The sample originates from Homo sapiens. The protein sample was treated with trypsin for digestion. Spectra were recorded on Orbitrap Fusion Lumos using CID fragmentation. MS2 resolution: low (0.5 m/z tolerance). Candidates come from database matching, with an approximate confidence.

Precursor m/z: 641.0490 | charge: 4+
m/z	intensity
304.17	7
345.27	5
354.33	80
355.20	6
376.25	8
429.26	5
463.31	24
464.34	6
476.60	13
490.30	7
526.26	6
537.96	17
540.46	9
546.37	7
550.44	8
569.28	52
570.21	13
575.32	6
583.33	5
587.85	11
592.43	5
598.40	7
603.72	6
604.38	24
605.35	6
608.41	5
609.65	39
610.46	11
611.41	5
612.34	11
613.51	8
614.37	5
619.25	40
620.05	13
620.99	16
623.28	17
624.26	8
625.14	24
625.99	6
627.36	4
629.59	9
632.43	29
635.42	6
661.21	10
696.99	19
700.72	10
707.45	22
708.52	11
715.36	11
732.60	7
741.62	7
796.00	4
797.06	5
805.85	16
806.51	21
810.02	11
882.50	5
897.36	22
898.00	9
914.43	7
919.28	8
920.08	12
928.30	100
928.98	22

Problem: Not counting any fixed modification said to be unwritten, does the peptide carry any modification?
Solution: Yes; a TMT 6/10/11-plex tag on the N-terminus, carbamidomethylation on C5, oxidation on M15 and a TMT 6/10/11-plex tag on K17.

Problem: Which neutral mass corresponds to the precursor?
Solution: Applying (m/z − 1.00728) × 4 yields 2560.167 Da.

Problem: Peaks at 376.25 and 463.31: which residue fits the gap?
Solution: The residue mass of serine (S) is 87.03, which matches the gap of 87.06.

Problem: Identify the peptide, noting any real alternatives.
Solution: (+229.16)-SHENC(+57.02)NQNMHEPFPM(+15.99)SK(+229.16) (high, 99%)

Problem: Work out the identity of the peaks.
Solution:
* 354.33 = y4++
* 376.25 = y1+
* 463.31 = y2+
* 464.34 = y2+ M+1
* 569.28 = y12+++
* 583.33 = b3+
* 592.43 = y3-H2O+
* 609.65 = y8++
* 619.25 = b13+++
* 707.45 = y4+
* 708.52 = y4+ M+1
* 796.00 = y11++
* 805.85 = b11++
* 928.30 = b13++

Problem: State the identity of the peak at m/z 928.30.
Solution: The peak at m/z 928.30 is b13++: the first 13 residues (SHENCNQNMHEPF), charge 2+.

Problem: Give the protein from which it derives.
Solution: Serine/threonine-protein kinase 3 (STK3, Q13188), residues 406 to 422.

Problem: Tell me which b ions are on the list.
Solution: b3, b11 and b13.

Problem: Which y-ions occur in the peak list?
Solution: y1, y2, y4, y8, y11 and y12.